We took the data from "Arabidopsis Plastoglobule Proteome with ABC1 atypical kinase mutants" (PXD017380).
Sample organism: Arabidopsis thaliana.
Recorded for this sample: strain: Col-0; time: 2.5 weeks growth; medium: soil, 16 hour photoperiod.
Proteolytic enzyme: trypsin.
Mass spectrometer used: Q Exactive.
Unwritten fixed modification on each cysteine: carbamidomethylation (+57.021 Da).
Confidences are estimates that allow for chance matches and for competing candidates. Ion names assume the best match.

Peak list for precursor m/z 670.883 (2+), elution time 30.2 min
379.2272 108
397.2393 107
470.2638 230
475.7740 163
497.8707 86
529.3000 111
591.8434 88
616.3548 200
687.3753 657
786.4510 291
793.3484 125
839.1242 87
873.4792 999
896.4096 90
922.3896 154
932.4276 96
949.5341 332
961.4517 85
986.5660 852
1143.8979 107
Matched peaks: 529.3000 = y5, 687.3753 = y7, 786.4510 = y8, 873.4792 = y9, 986.5660 = y10, 591.8434 = y12²⁺
Putative IDs: {"SAPVLSVASPSAVR": "90%"}
Mods: none
Share of listed intensity explained: 60%
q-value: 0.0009
Precursor neutral mass: 1339.751 Da
Cleavage: one end was not made by the enzyme